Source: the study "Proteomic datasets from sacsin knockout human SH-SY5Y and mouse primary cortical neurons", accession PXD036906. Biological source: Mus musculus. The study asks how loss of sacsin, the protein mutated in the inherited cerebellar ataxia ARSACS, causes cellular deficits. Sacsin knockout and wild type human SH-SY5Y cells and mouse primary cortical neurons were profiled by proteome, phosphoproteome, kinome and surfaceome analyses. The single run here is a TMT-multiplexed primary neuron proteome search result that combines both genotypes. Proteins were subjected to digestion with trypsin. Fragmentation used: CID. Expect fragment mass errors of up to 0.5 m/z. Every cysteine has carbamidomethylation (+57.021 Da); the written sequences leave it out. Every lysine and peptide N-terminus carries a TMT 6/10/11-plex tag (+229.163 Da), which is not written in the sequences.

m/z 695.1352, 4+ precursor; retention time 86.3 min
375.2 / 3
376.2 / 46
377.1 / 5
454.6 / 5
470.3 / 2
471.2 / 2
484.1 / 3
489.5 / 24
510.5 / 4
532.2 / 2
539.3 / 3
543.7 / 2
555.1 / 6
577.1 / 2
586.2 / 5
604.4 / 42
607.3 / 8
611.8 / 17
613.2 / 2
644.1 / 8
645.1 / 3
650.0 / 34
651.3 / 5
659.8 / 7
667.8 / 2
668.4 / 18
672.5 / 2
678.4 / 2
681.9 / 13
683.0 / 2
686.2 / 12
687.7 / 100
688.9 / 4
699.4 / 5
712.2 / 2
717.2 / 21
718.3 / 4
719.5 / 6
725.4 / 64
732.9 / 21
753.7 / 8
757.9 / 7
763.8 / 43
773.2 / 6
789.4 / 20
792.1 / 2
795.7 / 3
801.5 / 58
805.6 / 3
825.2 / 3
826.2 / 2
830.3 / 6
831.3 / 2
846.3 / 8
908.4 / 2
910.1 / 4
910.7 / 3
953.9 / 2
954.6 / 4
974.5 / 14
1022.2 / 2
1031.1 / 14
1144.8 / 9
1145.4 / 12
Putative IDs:
- NGGHEADAQILELNQQLLDLK | confident, 99%
Chemical formula: C115[13C]8H203N31[15N]2O39 | Calculated mass: 2776.5125 Da | Error: -0.3 ppm | Explained intensity: 36% | Backbone bonds with an ion: 10 of 20 | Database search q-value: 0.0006 | Source protein: Microtubule-associated protein RP/EB family member 3 (Mapre3, Q6PER3) | Species: Mus musculus | Observed mass: 2776.512 Da | Residues the ladder does not order: N1-I10
What each peak is:
376.2: y1
604.4: y3
489.5: y2
732.9: b12++
717.2: y4
789.4: b13++
668.4: b11++
611.8: b10++
974.5: b16++
1031.1: b17++
1145.4: b19++
846.3: b14++
699.4: y4-H2O
377.1: y1 isotope
718.3: y4 isotope